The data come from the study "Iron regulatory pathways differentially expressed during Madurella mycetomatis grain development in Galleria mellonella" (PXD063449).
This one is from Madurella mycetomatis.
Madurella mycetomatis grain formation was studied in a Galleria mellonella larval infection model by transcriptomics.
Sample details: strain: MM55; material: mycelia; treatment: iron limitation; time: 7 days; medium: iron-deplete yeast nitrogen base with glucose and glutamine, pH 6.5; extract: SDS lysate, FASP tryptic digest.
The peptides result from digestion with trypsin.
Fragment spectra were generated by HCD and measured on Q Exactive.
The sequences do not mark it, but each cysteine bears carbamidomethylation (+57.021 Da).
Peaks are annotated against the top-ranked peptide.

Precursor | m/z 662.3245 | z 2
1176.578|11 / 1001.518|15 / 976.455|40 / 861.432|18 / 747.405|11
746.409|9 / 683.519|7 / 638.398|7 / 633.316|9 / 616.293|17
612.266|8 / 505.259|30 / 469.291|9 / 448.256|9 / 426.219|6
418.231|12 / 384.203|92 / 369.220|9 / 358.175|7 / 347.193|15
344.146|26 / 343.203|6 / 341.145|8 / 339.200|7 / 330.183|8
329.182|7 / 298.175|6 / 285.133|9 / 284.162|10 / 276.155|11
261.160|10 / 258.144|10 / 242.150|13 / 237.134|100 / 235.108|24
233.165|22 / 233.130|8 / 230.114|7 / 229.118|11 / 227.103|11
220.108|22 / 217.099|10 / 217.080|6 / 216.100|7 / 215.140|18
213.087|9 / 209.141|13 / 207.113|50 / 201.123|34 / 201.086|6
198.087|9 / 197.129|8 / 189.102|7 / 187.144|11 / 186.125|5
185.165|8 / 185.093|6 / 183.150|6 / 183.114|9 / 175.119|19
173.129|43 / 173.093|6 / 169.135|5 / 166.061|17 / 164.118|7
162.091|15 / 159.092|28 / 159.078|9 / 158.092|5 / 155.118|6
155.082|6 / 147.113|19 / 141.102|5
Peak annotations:
207.113: a2
976.455: y9
505.259: y5
344.146: IDD internal
235.108: b2
147.113: y1
861.432: y8
616.293: y6-NH3
347.193: y3
418.231: y4
276.155: y2
1176.578: y11
258.144: y2-H2O
217.099: b2-H2O
633.316: y6
746.409: y7
330.183: b3-H2O
358.175: QSAA internal
329.182: y3-H2O
230.114: SAA internal
ID: FSIDDLQSAAEK (near certain, 99%)
Theoretical neutral mass: 1322.6354 Da; Mass error: -0.7 ppm; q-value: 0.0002; Protein match: Succinate--CoA ligase [ADP-forming] subunit beta, mitochondrial (MMYC01_200763, A0A175WI77); Residues: 410-421; Organism: Madurella mycetomatis; Observed mass: 1322.634 Da